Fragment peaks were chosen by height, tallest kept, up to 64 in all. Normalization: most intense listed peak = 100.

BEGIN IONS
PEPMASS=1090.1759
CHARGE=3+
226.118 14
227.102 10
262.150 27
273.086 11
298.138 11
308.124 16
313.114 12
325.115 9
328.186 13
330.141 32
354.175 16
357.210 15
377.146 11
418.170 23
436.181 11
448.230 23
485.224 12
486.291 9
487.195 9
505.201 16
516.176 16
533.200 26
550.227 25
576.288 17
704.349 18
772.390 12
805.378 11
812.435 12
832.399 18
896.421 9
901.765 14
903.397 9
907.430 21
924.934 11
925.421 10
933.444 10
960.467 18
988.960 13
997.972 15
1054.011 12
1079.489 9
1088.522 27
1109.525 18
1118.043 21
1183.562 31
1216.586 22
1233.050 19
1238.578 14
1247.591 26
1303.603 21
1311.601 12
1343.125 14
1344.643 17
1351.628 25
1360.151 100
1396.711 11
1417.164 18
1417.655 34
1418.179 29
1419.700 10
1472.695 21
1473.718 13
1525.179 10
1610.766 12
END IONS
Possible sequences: {"GYSQNPQQMQLQQQHQQQQQQQQWSR": "firm, 99%"}
Modifications: none; Molecular formula: C135H206N48O46S; Precursor error: +2.5 ppm; Explained intensity: 65%; Bonds covered: 20 of 25; Source protein: DEAD-box ATP-dependent RNA helicase 12 (RH12, Q9M2E0); Location: 43-68; Protein's organism: Arabidopsis thaliana; Observed mass: 3267.506 Da; Order not shown by the fragments: G1-S3, L11-Q12, S25-R26
Assigned peaks:
mz,ion
1360.151,y21^2
1417.655,y22^2 M+1
330.141,int(SQN)
1183.562,y18^2
262.150,y2
1088.522,y8
533.200,b5-17
1247.591,y19^2
1351.628,y21-17^2
550.227,b5
418.170,b4-18
448.230,y3
1216.586,y9
1472.695,y11
1118.043,y17^2
960.467,y7
832.399,y6
704.349,y5
1109.525,y17-17^2
1417.164,y22^2
1344.643,y10
576.288,y4
308.124,b3
354.175,int(PQQ)
1238.578,y19-18^2
226.118,int(PQ)
988.960,y15-17^2
1054.011,y16^2
1311.601,y20^2
924.934,y14-17^2
805.378,y12^2
436.181,b4
933.444,y14^2
903.397,b8

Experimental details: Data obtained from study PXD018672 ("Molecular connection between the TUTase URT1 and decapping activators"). Derived from Arabidopsis thaliana. Cleavage enzyme: trypsin.